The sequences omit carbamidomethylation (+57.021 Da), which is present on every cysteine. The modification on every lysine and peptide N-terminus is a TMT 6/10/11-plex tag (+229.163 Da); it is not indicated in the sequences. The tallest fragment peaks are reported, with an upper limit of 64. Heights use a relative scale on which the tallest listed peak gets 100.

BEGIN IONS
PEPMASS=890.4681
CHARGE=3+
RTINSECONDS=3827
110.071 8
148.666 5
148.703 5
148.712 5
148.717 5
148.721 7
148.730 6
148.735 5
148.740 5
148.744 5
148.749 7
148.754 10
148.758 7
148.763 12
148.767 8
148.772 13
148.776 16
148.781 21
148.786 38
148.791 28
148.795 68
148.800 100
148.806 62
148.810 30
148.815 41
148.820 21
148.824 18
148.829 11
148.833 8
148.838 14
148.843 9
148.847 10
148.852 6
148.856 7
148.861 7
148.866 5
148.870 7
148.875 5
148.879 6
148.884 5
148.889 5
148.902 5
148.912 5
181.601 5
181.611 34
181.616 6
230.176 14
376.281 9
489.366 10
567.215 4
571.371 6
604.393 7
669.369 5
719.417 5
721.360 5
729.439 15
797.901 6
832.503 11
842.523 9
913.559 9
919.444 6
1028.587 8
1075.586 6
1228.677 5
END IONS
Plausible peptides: {"VLESAIAN(+0.98)AEHNDGADIDDLK": 0.90}
Modifications: deamidation on N8; Formula: C108[13C]8H187N27[15N]2O42; Precursor error: +8.5 ppm; Matched intensity: 15%; Bonds covered: 12 of 20; Organism: Escherichia coli; Observed mass: 2668.382 Da
Annotation: 376.281 (y1), 489.366 (y2), 604.393 (y3), 719.417 (y4), 832.503 (y5), 1075.586 (y8), 721.360 (y11^2+), 571.371 (b3), 729.439 (b5), 842.523 (b6), 913.559 (b7), 1028.587 (b8), 1228.677 (b10), 797.901 (b13^2+), 919.444 (b16^2+), 110.071 (imm. H)

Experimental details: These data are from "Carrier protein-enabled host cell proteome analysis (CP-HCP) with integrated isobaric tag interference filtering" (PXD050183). The origin of the sample is Escherichia coli. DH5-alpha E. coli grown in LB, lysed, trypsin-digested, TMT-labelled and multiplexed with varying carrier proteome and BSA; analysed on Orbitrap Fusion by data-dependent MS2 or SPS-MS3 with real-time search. Sample details: strain: DH5-alpha; material: cell lysate digest; medium: LB broth. Digestion was done with trypsin. Spectra were acquired by HCD fragmentation; the instrument was Orbitrap Fusion.